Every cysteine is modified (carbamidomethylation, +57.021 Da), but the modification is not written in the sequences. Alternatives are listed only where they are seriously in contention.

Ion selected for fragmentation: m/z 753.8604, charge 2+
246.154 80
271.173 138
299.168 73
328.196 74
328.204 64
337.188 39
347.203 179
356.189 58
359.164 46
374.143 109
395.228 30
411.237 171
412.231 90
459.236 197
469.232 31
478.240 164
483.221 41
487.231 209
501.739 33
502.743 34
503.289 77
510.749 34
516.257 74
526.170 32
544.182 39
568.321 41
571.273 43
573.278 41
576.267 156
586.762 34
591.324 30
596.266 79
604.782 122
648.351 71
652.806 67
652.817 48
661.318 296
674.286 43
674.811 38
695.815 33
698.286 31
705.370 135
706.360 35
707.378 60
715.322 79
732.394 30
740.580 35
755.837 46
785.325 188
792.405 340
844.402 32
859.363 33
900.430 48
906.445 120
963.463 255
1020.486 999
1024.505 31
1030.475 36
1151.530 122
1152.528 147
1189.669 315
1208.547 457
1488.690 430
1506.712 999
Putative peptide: GGALGMGGNSGGLMTAR, 99%
Modifications: none | Elemental formula: C59H103N21O21S2 | Calculated mass: 1505.7079 Da | Precursor error: -1.1 ppm | Explained intensity: 72% | Bonds covered: 13 of 16 | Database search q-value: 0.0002 | Protein: Protein-export membrane protein SecG (CCNA_01790, A0A0H3C945) | Residues: 28-44
Peak labels: 246.15 y2, 271.17 a4, 299.17 b4, 328.20 a5, 347.20 y3, 356.19 b5, 459.24 a6, 478.24 y4, 487.23 b6, 501.74 y11-H2O^2, 510.75 y11^2, 576.27 y12^2, 591.32 y5, 596.27 y13-NH3^2, 604.78 y13^2, 648.35 y6, 652.81 y14-NH3^2, 661.32 y14^2, 698.29 b9-NH3, 705.37 y7, 715.32 b9, 785.33 b10-NH3, 792.41 y8, 859.36 b11, 906.45 y9, 963.46 y10, 1020.49 y11, 1151.53 y12, 1152.53 y12 iso1, 1208.55 y13, 1506.71 p

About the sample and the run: Organism(s): Caulobacter vibrioides NA1000. Sample details: strain: NA1000; medium: PYE. Protein cleavage by trypsin. Acquired on timsTOF Pro.